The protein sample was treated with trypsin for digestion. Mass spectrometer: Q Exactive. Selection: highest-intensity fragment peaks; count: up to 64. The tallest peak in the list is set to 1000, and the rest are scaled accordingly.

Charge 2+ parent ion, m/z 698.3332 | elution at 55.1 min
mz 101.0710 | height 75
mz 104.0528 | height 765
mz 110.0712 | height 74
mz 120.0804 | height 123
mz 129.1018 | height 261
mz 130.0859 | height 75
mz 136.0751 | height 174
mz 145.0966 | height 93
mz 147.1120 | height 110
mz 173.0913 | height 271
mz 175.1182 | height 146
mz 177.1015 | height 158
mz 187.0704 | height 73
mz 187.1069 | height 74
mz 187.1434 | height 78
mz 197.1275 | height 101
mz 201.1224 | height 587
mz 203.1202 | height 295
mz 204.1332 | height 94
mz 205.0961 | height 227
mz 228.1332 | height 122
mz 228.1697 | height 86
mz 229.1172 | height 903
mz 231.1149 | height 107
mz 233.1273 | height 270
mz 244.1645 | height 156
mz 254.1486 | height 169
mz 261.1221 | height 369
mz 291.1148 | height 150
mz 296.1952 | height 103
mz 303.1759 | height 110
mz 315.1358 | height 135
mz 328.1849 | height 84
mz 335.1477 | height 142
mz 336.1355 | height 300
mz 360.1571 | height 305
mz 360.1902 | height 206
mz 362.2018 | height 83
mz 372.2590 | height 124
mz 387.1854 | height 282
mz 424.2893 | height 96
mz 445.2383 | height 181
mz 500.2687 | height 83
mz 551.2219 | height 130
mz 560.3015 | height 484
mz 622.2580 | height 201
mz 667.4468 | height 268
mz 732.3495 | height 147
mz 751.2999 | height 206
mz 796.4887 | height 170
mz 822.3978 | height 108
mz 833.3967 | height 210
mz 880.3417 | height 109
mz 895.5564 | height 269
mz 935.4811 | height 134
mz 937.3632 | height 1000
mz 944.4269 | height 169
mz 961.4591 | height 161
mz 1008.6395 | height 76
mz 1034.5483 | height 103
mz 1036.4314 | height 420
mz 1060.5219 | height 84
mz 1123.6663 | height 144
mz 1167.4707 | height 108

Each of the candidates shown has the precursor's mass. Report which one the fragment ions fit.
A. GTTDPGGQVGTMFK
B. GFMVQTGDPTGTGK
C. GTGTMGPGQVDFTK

B
Matched fragment ions of the b and y series: 1 for A, 10 for B and 1 for C.

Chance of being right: 0.99
What each peak is:
* 147.1120 = y1 +K
* 204.1332 = y2 +G
* 362.2018 = y4 +GT
* 560.3015 = y6 +PT
* 732.3495 = y8 +GD
* 833.3967 = y9 +T
* 961.4591 = y10 +Q
* 1060.5219 = y11 +V
* 205.0961 = b2 +GF
* 336.1355 = b3 +M
* 129.1018 = y1-H2O
* 130.0859 = y1-NH3
* 187.1069 = y2-NH3
* 445.2383 = y5-H2O
* 944.4269 = y10-NH3
* 177.1015 = a2
* 101.0710 = immonium Q
* 104.0528 = immonium M
* 120.0804 = immonium F
Further peaks fit a co-eluting peptide: DLMVGEEASEC(+57.02)R (2+, m/z 698.30): y1 175.1182, b2 229.1172, y2 335.1477, b3 360.1571, y4 551.2219, y5 622.2580, y6 751.2999, y7 880.3417, y8 937.3632, y9 1036.4314, y10 1167.4707